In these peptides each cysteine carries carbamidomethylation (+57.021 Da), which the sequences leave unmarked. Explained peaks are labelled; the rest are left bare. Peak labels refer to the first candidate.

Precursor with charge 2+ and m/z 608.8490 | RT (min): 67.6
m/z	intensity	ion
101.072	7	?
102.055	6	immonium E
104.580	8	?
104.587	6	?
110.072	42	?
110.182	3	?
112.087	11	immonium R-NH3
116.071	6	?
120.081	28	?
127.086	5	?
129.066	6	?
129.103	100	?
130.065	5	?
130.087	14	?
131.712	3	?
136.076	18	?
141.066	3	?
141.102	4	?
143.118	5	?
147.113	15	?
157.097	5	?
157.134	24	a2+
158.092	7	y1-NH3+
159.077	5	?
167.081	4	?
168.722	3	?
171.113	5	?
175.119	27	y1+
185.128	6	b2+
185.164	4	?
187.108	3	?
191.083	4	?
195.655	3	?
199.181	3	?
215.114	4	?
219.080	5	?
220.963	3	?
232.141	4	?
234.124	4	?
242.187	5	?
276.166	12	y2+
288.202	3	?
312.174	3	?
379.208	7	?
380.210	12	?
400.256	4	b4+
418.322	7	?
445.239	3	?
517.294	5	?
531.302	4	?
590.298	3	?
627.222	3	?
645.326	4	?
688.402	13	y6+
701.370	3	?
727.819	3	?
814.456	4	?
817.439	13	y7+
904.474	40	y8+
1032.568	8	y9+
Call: ALKSEGLIETR (0.99)
Chemical formula: C52H93N15O18
Error: +0.9 ppm
Bond coverage: 6 of 10
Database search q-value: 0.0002
Protein match: Methionine--tRNA ligase (metG, Q7WP45)
Protein positions: 110-120
Precursor neutral mass: 1215.683 Da

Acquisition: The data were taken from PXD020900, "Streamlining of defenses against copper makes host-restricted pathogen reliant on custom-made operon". Organism(s): Bordetella bronchiseptica. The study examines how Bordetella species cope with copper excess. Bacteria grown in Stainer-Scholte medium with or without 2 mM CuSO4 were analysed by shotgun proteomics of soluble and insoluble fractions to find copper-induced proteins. Sample details: material: cells; medium: Stainer-Scholte medium. The protease used was trypsin. The instrument in this experiment was Q Exactive.